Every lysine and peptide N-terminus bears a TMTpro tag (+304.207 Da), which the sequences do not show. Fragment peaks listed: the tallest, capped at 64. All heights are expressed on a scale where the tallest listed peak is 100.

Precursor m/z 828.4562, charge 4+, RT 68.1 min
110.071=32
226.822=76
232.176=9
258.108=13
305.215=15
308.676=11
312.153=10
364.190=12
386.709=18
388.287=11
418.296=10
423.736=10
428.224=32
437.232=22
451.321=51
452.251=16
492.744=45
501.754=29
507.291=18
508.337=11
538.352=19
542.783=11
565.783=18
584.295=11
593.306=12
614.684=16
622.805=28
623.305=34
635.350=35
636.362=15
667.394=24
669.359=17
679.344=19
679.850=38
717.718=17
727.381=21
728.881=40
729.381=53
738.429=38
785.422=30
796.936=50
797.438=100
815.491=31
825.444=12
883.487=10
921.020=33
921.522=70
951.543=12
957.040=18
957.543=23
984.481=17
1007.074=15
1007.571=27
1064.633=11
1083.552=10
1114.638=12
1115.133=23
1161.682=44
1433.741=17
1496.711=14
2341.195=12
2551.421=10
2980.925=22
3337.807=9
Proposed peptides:
- MAQHTEQGGIVILTTHQPLNVAESK 99%
PTMs: only the fixed ones; Theoretical neutral mass: 3309.8000 Da; Explained intensity: 47%; Bond coverage: 18 of 24; Residues whose order the peaks leave open: M1-A2, L13-Q17
Peak assignments:
110.071=32 "imm. H"
226.822=76 "?"
232.176=9 "?"
258.108=13 "int. EQ"
305.215=15 "whole tag"
308.676=11 "?"
312.153=10 "?"
364.190=12 "?"
386.709=18 "b4++"
388.287=11 "?"
418.296=10 "?"
423.736=10 "?"
428.224=32 "b5-H2O++"
437.232=22 "b5++"
451.321=51 "y1"
452.251=16 "?"
492.744=45 "b6-H2O++"
501.754=29 "b6++"
507.291=18 "b2"
508.337=11 "?"
538.352=19 "y2"
542.783=11 "?"
565.783=18 "b7++"
584.295=11 "?"
593.306=12 "?"
614.684=16 "?"
622.805=28 "b9++"
623.305=34 "b9++ iso1"
635.350=35 "b3"
636.362=15 "y9-H2O++"
667.394=24 "y3"
669.359=17 "?"
679.344=19 "b10++"
679.850=38 "?"
717.718=17 "?"
727.381=21 "?"
728.881=40 "b11++"
729.381=53 "b11++ iso1"
738.429=38 "y4"
785.422=30 "b12++"
796.936=50 "?"
797.438=100 "?"
815.491=31 "?"
825.444=12 "b20+++"
883.487=10 "b14-H2O++"
921.020=33 "?"
921.522=70 "?"
951.543=12 "y6"
957.040=18 "?"
957.543=23 "?"
984.481=17 "b6-H2O"
1007.074=15 "?"
1007.571=27 "?"
1064.633=11 "y7"
1083.552=10 "?"
1114.638=12 "?"
1115.133=23 "?"
1161.682=44 "y8"
1433.741=17 "?"
1496.711=14 "?"
2341.195=12 "?"
2551.421=10 "?"
2980.925=22 "?"
3337.807=9 "?"

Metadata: The sample was digested using trypsin. Source instrument: Orbitrap Fusion Lumos.